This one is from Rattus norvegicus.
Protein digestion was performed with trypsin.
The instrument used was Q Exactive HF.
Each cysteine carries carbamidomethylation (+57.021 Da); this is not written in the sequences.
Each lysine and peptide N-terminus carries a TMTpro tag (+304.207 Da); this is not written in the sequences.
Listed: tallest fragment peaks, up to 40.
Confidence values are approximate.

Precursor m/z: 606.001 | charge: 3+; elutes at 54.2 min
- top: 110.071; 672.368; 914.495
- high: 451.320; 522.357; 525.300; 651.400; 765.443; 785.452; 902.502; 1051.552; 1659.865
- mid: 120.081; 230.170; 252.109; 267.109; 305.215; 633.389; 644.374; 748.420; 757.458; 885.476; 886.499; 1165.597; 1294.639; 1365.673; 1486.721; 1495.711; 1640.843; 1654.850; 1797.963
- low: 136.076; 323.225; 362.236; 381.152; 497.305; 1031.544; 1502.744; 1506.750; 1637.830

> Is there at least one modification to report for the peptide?
Modifications to report: none.

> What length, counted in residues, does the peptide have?
10 residues long.

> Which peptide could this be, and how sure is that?
GYFLEHNEAK (prob. 0.99)

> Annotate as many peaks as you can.
110.071: Imm-H, 120.081: Imm-F, 136.076: Imm-Y, 252.109: internal HN, 267.109: internal EH, 305.215: tag ion, 362.236: b(1)+, 381.152: internal EHN, 451.320: y(1)+, 497.305: a(2)+, 522.357: y(2)+, 525.300: b(2)+, 633.389: y(3)-H2O+, 644.374: a(3)+, 651.400: y(3)+, 672.368: b(3)+, 748.420: y(4)-NH3+, 757.458: a(4)+, 765.443: y(4)+, 785.452: b(4)+, 885.476: y(5)-NH3+, 886.499: a(5)+, 902.502: y(5)+, 914.495: b(5)+, 1031.544: y(6)+, 1051.552: b(6)+, 1165.597: b(7)+, 1294.639: b(8)+, 1365.673: b(9)+

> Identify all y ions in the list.
y1, y2, y3, y4, y5 and y6.

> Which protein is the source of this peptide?
Transmembrane anterior posterior transformation 1 (Tapt1, A0A8I6A632), residues 243 to 252.

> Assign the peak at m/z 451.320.
At m/z 451.320: y(1)+, corresponding to the last residue (K), charge 1+.